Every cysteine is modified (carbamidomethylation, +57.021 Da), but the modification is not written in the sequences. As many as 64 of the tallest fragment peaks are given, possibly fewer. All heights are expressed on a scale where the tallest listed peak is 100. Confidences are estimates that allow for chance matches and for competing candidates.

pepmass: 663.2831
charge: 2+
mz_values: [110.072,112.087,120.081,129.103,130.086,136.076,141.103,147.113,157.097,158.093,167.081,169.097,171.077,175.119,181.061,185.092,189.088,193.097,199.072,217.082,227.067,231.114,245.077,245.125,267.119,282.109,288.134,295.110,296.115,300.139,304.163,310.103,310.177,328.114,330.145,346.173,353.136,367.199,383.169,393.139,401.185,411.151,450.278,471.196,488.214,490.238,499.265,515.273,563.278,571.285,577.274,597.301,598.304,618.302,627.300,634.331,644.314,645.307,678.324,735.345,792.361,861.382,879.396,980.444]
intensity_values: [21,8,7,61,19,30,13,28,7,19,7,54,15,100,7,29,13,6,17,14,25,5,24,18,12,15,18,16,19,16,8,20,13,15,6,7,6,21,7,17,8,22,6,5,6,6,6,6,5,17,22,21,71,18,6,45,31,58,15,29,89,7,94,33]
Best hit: EDTTSGGTSWER (99%)
Mods: none
Calculated monoisotopic mass: 1324.5531 Da
Explained intensity: 36%
Bonds covered: 10 of 11
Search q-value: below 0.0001
Source protein: Clathrin light chain (NCU04115, Q1K7N3)
Protein positions: 190-201
Observed mass: 1324.552 Da
Stretches of unproven order: E1-D2
Assignments:
175.119  y1
304.163  y2
490.238  y3
577.274  y4
678.324  y5
735.345  y6
792.361  y7
879.396  y8
980.444  y9
245.077  b2
158.093  y1-NH3
861.382  y8-H2O
227.067  b2-H2O
328.114  b3-H2O
217.082  a2
112.087  imm(R-NH3)

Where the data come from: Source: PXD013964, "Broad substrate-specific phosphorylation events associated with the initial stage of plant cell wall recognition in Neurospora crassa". The sample was sourced from Neurospora crassa. Protein cleavage by trypsin. Source instrument: Q Exactive.